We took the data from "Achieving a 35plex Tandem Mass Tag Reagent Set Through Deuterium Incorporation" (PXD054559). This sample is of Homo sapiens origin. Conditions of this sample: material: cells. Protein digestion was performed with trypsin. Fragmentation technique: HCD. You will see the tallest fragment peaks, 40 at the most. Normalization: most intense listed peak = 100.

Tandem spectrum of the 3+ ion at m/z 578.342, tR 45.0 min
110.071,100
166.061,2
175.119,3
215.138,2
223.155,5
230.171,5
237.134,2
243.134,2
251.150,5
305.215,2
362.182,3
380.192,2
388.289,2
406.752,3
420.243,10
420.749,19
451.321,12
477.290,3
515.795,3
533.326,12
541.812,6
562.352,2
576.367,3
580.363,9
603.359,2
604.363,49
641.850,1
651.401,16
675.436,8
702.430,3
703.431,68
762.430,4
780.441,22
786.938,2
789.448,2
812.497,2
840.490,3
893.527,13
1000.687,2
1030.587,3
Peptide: [TMTpro]-DLAVHLEAEK[TMTpro] - very strong, 99%
PTMs: a TMTpro tag on the N-terminus and a TMTpro tag on K10
Calculated monoisotopic mass: 1732.0016 Da
Intensity explained: 94%
Backbone bonds with an ion: 9 of 9
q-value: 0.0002
Protein: Golgin subfamily A member 4 (GOLGA4, Q13439)
Location: 589-598
Fragment ions: 110.071 = H immonium, 215.138 = internal LE-CO, 223.155 = internal HL-CO, 237.134 = internal VH, 243.134 = internal LE, 251.150 = internal HL, 305.215 = cleaved tag, 362.182 = internal HLE-H2O, 380.192 = internal HLE, 420.243 = b1, 420.749 = b5^2+, 451.321 = y1, 477.290 = b6^2+, 515.795 = y6^2+, 533.326 = b2, 541.812 = b7^2+, 562.352 = y2-H2O, 576.367 = a3, 580.363 = y2, 604.363 = b3, 641.850 = b9^2+, 651.401 = y3, 675.436 = a4, 703.431 = b4, 762.430 = y4-H2O, 780.441 = y4, 812.497 = a5, 840.490 = b5, 893.527 = y5, 1030.587 = y6